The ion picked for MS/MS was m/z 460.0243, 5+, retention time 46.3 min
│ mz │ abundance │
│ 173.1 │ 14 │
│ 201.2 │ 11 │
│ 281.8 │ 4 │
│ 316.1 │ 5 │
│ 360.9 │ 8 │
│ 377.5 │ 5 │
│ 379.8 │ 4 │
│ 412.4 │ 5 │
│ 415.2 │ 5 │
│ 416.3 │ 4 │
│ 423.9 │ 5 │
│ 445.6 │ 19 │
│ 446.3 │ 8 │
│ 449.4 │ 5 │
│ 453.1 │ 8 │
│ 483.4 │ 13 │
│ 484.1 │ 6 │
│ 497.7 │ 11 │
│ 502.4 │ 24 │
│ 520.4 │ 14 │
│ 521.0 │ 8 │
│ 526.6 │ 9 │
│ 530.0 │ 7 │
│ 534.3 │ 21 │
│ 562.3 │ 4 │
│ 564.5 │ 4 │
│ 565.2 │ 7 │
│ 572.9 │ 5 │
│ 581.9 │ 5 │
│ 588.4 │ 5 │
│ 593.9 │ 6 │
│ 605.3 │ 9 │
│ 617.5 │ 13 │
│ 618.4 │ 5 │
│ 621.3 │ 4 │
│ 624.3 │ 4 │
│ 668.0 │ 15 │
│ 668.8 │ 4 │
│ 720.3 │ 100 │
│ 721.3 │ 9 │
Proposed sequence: YKPESDELTAEKITEFCHR
Assignment confidence: confident
Other candidates: none
Modified residues: none | Formula: C100H154N26O34S | Theoretical neutral mass: 2295.0841 Da | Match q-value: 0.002 | Protein: Protein disulfide-isomerase (P4hb, P09103)
Fragment assignments: b(6) 720.3; b(13)^3 502.4; y(11)^3 445.6; y(11)^2 668.0; y(10)^2 617.5; y(12)^3 483.4; b(6) M+1 721.3; y(13)^3 526.6; b(5) 605.3; y(3) 415.2; y(9)^2 581.9; y(4) 562.3

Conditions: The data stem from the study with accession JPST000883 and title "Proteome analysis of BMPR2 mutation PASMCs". Sample: Mus musculus. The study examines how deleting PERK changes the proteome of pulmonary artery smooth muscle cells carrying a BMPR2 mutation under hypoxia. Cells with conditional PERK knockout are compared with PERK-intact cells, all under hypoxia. Recorded for this sample: material: pulmonary artery smooth muscle cells; treatment: hypoxia. The enzyme used for digestion was trypsin. The data come from Orbitrap Fusion ETD. Fragment m/z values are accurate only to about 0.5.